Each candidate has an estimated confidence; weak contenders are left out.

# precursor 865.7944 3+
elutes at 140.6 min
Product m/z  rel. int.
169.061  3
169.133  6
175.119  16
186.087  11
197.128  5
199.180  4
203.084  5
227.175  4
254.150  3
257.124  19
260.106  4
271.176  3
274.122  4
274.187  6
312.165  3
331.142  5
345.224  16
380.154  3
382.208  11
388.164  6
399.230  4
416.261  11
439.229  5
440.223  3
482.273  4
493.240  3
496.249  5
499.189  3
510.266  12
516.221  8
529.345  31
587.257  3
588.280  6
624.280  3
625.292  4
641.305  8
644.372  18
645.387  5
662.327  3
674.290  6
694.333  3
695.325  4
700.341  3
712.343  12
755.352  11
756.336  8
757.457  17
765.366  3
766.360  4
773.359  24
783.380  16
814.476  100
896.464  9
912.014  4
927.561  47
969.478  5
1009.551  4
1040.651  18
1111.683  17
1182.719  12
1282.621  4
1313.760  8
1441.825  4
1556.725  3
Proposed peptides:
* GQAMQSAVPVGQGAMAAILGLDLAAVR (confident, 99%)
Share of listed intensity explained: 81%
Bonds covered: 21 of 26
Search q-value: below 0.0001
Protein match: Malonyl CoA-acyl carrier protein transacylase (fabD, Q5LR55)
Residues: 119-145
Order not fixed by the main ion series: G1-Q2, S6-A7, P9-V10, G11-Q12, G13-A14
Peak annotations:
mz,ion
175.119,y1
274.187,y2
345.224,y3
416.261,y4
529.345,y5
644.372,y6
757.457,y7
814.476,y8
927.561,y9
1040.651,y10
1111.683,y11
1182.719,y12
1313.760,y13
1441.825,y15
912.014,y19^2
186.087,b2
257.124,b3
388.164,b4
516.221,b5
674.290,b7
773.359,b8
969.478,b10
1282.621,b14
399.230,y4-NH3
169.061,b2-NH3
755.352,b8-H2O
756.336,b8-NH3
169.133,int VP-CO
197.128,int VP
199.180,int IL-CO
203.084,int AM
227.175,int IL
254.150,int PVG
260.106,int MQ
274.122,int AMA
331.142,int QAM
382.208,int PVGQ
439.229,int PVGQG
510.266,int PVGQGA

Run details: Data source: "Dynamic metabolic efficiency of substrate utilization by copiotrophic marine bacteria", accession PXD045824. The study covers Alteromonas macleodii and Ruegeria pomeroyi DSS-3. Recorded for this sample: strain: DSS-3; material: cells; medium: acetate. Peptides were generated by digestion with trypsin. The peptides were measured on Orbitrap Fusion.